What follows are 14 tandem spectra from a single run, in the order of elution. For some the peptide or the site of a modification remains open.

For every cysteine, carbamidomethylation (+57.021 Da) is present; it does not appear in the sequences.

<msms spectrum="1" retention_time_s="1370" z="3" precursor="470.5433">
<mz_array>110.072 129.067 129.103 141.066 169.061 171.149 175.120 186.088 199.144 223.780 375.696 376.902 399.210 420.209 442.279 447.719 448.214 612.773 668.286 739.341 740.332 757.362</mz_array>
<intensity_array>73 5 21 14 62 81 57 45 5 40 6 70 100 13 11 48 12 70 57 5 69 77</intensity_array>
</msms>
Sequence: GQDNTHGN[Deamidated]SVSHR
Estimated confidence: 75%
Runners-up: none close
Ions assigned:
  110.07 H immonium
  169.06 b(2)-17
  175.12 y(1)
  186.09 b(2)
  399.21 y(3)
  447.72 y(8)^2+
  612.77 y(11)^2+
  668.29 y(12)-17^2+
  740.33 y(7)-17
  757.36 y(7)

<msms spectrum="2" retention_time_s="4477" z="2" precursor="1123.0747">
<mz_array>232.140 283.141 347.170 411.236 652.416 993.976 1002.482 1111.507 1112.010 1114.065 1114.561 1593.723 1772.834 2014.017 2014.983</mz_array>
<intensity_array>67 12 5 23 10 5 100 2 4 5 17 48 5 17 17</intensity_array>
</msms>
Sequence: LKPGQKPQQTYVEQCLN[Deamidated]GR
Estimated confidence: 50%
Runners-up: LKPGQKPQETYVEQCLNGR, probability 5%
The fragments do not clearly separate these candidates.
Ions assigned, taking the likeliest candidate:
  232.14 y(2)
  283.14 int(PGQ)
  347.17 y(3)
  411.24 int(KPGQ)
  652.42 b(6)
  993.98 y(17)-17^2+
  1002.48 y(17)^2+
  1114.07 precursor-18^2+
  1114.56 precursor-17^2+
  1593.72 y(13)
  2014.02 b(17)

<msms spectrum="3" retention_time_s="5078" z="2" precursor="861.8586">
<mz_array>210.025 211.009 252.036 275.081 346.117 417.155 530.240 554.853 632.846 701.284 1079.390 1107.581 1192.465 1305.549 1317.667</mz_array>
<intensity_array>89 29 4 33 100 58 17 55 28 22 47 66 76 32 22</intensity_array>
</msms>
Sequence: CNAAIIMCSPCCHK isolated at M+1
Estimated confidence: 90%
Runners-up: none close
Explained intensity: 57%
Ions assigned:
  275.08 b(2)
  346.12 b(3)
  417.16 b(4)
  530.24 b(5)
  701.28 y(5)
  1079.39 y(8)
  1192.47 y(9)
  1305.55 y(10)

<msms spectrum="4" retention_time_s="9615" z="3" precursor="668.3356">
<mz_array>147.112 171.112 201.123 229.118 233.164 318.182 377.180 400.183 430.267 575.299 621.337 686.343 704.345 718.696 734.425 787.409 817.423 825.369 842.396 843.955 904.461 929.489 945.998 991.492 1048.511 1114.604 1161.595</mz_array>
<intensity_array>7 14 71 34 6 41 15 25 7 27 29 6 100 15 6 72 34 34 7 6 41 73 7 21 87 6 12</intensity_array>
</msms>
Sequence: IN[Deamidated]GNIGNSALGSSIEEEVAK
Estimated confidence: 95%
Runners-up: none close
Precursor error: -0.3 ppm
Explained intensity: 64%
Ions assigned:
  147.11 y(1)
  171.11 int(IG)
  201.12 a(2)
  229.12 b(2)
  400.18 b(4)
  575.30 y(5)
  704.35 y(6)
  817.42 y(7)
  825.37 b(9)-17
  842.40 b(9)
  904.46 y(8)
  991.49 y(9)
  1048.51 y(10)
  1161.60 y(11)

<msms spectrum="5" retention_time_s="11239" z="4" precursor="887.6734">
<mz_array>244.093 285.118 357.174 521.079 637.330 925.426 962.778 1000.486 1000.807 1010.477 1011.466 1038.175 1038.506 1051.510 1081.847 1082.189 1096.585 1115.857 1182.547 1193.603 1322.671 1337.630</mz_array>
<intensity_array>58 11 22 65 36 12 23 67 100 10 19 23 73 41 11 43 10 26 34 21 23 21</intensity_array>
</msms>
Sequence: NSTMIIISHDRHFLNSVCTHMADLDYGELR isolated at M+2
Estimated confidence: 40%
Runners-up: NSTM[Oxidation]VIISHDRHFLNSVCTHMADLDYGELR, probability 20%
The fragments do not clearly separate these candidates.
Ions assigned, taking the likeliest candidate:
  285.12 b(3)-18
  637.33 y(5)
  962.78 y(24)^3+
  1000.49 y(25)^3+
  1038.18 y(26)^3+
  1038.51 y(26)^3+ iso1
  1051.51 y(9)
  1081.85 y(27)^3+
  1082.19 y(27)^3+ iso1
  1182.55 y(10)

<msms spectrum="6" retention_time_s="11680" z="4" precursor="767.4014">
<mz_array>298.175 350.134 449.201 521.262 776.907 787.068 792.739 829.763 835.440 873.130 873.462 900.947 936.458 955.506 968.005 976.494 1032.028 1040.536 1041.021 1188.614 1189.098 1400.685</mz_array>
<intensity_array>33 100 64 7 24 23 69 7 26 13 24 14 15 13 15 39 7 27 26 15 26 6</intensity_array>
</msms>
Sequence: SDFVIKPAQGAGGDGILVIADRFEDRYR isolated at M+1
Estimated confidence: 90%
Runners-up: none close
Explained intensity: 76%
Ions assigned:
  350.13 b(3)
  449.20 b(4)
  521.26 y(7)^2+
  776.91 y(12)^2+
  792.74 y(22)^3+
  835.44 y(23)^3+
  873.13 y(24)^3+
  873.46 y(24)^3+ iso1
  955.51 b(20)^2+
  968.01 y(17)-17^2+
  976.49 y(17)^2+
  1032.03 y(19)-17^2+
  1040.54 y(19)^2+
  1188.61 y(22)^2+
  1400.69 b(15)

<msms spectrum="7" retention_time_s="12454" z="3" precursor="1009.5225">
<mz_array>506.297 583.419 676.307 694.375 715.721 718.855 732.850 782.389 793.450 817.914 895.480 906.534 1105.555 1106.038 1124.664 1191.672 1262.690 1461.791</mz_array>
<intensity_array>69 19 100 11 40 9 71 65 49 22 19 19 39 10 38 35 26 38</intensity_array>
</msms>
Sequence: FDSPHVQHFQQLVAQADGLIVSTPVYK isolated at M+2
Estimated confidence: 90%
Runners-up: none close
Explained intensity: 74%
Ions assigned:
  506.30 y(4)
  676.31 b(11)^2+
  694.38 y(6)
  732.85 b(12)^2+
  782.39 b(13)^2+
  793.45 y(7)
  817.91 b(14)^2+
  906.53 y(8)
  1191.67 y(11)
  1262.69 y(12)
  1461.79 y(14)

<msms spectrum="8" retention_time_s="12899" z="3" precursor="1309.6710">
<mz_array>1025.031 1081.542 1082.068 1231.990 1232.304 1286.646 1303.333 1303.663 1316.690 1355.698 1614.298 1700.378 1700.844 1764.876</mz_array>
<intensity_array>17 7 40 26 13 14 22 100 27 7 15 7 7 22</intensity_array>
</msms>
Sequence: KGSGVVTAADIQLDHDVEIVN[Deamidated]PDHVIANLASNGALNMK
Estimated confidence: 20%
Runners-up: KGSGVVTAADIQLDHDVEIVNPDHVIANLASNGALNMK isolated at M+1, probability 15%; KGSGVVTAADIQLDHDVEIVNPDHVIANLASN[Deamidated]GALNMK, probability 5%
Ions assigned, taking the likeliest candidate:
  1082.07 b(21)^2+
  1286.65 y(24)^2+
  1303.66 precursor-18^3+
  1316.69 y(13)
  1355.70 b(14)
  1614.30 y(30)^2+
  1700.38 y(32)^2+
  1764.88 y(17)

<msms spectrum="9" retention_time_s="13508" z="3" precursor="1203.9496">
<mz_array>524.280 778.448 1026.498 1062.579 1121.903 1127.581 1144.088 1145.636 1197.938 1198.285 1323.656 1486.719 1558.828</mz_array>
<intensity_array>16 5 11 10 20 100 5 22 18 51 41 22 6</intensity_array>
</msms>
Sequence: LDPLGLWQRPAPVDLSIN[Deamidated]HYGLTNADLDTTFR
Estimated confidence: 50%
Runners-up: none close
Ions assigned:
  524.28 y(4)
  1026.50 y(18)^2+
  1144.09 b(20)^2+
  1197.94 precursor-18^3+
  1323.66 y(12)
  1486.72 y(13)
  1558.83 b(14)

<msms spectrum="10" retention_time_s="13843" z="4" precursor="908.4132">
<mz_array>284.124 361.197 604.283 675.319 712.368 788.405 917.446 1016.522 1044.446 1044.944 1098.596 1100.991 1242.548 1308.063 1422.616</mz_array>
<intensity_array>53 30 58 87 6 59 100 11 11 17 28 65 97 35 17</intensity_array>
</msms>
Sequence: AIYWN[Deamidated]DDDKGTTYREEEIPADMVELANEWR
Estimated confidence: 70%
Runners-up: none close
Ions assigned:
  284.12 int(PAD)
  361.20 y(2)
  604.28 y(4)
  675.32 y(5)
  788.41 y(6)
  917.45 y(7)
  1016.52 y(8)
  1044.45 b(17)^2+
  1044.94 b(17)^2+ iso1
  1100.99 b(18)^2+
  1242.55 b(21)^2+
  1308.06 b(22)^2+

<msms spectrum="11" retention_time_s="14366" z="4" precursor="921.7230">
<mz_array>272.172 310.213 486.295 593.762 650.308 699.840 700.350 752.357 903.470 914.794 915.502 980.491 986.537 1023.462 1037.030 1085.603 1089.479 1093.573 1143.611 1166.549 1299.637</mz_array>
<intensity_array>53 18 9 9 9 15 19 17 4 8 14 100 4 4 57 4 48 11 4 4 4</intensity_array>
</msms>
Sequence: FSADPADASAGVPLVVLIN[Deamidated]GGSASASEIVAGALQDQKR isolated at M+1
Estimated confidence: 60%
Runners-up: none close
Ions assigned:
  310.21 int(VPL)
  915.50 y(8)
  980.49 y(20)^2+
  986.54 y(9)
  1037.03 y(21)^2+
  1085.60 y(10)
  1089.48 b(12)
  1093.57 y(22)^2+

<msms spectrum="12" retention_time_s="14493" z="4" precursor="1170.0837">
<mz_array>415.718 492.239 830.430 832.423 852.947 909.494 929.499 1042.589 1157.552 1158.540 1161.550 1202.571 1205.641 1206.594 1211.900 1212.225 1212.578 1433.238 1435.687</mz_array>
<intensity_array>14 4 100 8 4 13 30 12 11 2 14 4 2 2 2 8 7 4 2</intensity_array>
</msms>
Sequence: IIKNNQIVDETWHLLPKETSFDELTNCDDYIVPLQMWR isolated at M+3
Estimated confidence: 55%
Runners-up: none close
Ions assigned:
  415.72 y(6)^2+
  492.24 y(3)
  830.43 y(6)
  852.95 b(14)^2+
  909.49 b(15)^2+
  929.50 y(7)
  1042.59 y(8)
  1205.64 y(9)
  1435.69 y(11)

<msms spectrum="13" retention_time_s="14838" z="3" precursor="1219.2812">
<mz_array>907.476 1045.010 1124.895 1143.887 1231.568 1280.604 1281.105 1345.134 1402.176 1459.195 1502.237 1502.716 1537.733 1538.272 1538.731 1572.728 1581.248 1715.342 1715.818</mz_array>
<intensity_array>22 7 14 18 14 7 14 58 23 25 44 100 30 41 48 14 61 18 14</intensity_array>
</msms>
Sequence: ILGPISASNIEVDMIVQNVAHDNTTDFTFTVHR isolated at M+1
Estimated confidence: 40%
Runners-up: ILGPISASNIEVDMIVQN[Deamidated]VAHDNTTDFTFTVHR, probability 10%; ILGPISASNIEVDMIVQNVAHDN[Deamidated]TTDFTFTVHR, probability 5%
Ions assigned, taking the likeliest candidate:
  907.48 y(7)
  1280.60 y(22)^2+
  1281.11 y(22)^2+ iso1
  1345.13 y(23)^2+
  1537.73 y(27)^2+
  1572.73 y(13)-18
  1581.25 y(28)^2+

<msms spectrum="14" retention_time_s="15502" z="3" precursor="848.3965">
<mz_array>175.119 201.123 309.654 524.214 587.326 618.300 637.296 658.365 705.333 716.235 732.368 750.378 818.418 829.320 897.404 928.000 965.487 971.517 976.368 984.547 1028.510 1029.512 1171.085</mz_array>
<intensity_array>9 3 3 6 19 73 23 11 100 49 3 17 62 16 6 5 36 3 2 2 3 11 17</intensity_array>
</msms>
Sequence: DGFGFLIPDDGSEDLFLSPAQM[Oxidation]R
Estimated confidence: 80%
Runners-up: DGFGFLIPDDGSEDLFLSPSQMR, probability 10%
The fragments do not clearly separate these candidates.
Ions assigned, taking the likeliest candidate:
  175.12 y(1)
  201.12 int(LS)
  309.65 y(5)^2+
  524.21 b(5)
  618.30 y(5)
  637.30 b(6)
  705.33 y(6)
  732.37 b(7)-18
  750.38 b(7)
  818.42 y(7)
  897.40 y(16)^2+
  965.49 y(8)

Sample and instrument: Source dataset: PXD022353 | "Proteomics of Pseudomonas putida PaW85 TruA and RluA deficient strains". The sample was taken from Pseudomonas putida KT2440. Recorded for this sample: strain: PaW85 (KT2440 isogenic); material: whole cells; genotype: wild type; medium: M9 glucose + casamino acids; time: mid-log phase. Enzymatic digestion was performed using trypsin. Instrument of acquisition: LTQ Orbitrap XL.